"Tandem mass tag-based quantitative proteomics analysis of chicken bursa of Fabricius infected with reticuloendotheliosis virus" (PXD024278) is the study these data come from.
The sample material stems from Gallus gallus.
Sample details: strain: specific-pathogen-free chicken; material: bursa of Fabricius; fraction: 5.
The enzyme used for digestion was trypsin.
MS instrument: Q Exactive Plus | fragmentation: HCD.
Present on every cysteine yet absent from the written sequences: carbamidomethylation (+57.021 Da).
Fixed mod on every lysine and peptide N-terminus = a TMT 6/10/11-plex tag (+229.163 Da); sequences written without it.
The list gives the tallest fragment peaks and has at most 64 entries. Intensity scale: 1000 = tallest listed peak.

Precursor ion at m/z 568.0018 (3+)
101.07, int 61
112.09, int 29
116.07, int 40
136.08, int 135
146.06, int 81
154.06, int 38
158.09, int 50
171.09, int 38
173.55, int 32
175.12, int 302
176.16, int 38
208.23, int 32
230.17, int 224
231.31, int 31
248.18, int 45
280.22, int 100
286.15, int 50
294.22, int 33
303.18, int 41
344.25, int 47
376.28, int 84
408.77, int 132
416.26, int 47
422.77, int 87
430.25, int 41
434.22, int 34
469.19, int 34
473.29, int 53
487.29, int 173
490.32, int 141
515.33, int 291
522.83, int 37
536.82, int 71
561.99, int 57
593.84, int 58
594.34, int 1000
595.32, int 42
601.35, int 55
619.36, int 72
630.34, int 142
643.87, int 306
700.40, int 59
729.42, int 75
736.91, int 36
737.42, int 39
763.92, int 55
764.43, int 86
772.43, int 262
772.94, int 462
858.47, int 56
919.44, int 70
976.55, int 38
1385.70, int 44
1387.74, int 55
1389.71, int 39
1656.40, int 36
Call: KQEEVDVIQR
P(correct): 0.99
Alternatives: n/a
Modifications: only the fixed ones; Chemical formula: C68[13C]8H130N18[15N]2O23; Theoretical neutral mass: 1700.9827 Da; Mass error: +0.5 ppm; Cleavages seen: 8 of 9; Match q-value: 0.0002; Protein: Midasin (MDN1, A0A8V0XG49); Protein positions: 1302-1311; Protein's organism: Gallus gallus; Measured neutral mass: 1700.984 Da
Peak labels: 594.34: b6++, 643.87: b7++, 175.12: y1, 515.33: y4, 230.17: intact tag, 487.29: b4++, 422.77: b3++, 764.43: b9++, 729.42: y6, 536.82: b5++, 101.07: immonium Q, 700.40: b8++, 561.99: p-H2O+++, 858.47: y7, 158.09: y1-NH3, 286.15: y2-NH3, 416.26: y3, 303.18: y2, 294.22: b1++, 112.09: immonium R-NH3